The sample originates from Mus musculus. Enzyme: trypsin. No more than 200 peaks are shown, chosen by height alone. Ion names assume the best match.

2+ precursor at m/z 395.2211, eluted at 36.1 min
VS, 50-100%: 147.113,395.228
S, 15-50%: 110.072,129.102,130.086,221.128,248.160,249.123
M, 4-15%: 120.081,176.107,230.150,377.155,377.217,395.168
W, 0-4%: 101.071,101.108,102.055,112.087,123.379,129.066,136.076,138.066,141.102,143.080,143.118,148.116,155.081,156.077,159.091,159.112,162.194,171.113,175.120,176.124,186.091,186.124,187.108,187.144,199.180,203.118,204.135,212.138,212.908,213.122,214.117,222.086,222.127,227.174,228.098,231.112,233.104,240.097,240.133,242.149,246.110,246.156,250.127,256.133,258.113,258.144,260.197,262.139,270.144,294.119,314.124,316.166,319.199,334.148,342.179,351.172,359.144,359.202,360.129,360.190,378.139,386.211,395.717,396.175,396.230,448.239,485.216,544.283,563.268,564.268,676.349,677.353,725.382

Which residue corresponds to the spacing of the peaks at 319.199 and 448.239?
Gap 129.040: glutamate (E), residue mass 129.043.

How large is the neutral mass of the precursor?
The calculation (m/z − 1.00728) × 2 returns 788.428 Da.

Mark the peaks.
y1 +K at 147.113, y2 +T at 248.160, y3 +A at 319.199, y4 +E at 448.239, y5 +D at 563.268, y6 +L at 676.349, b2 +LL at 227.174, y1-H2O at 129.102, y1-NH3 at 130.086, y2-H2O at 230.150, a2 at 199.180, prec-H2O^2+ at 386.211, imm(K) at 101.108, imm(E) at 102.055, y1 isotope at 148.116, y5 isotope at 564.268, y6 isotope at 677.353

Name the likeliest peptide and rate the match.
* LLDEATK	0.90

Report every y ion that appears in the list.
y1, y2, y3, y4, y5 and y6.

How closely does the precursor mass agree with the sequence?
Compared with the calculated m/z (395.2213), the error amounts to -0.4 ppm.

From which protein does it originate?
Ryanodine receptor 1 (Ryr1, E9PZQ0), residues 1027 to 1033.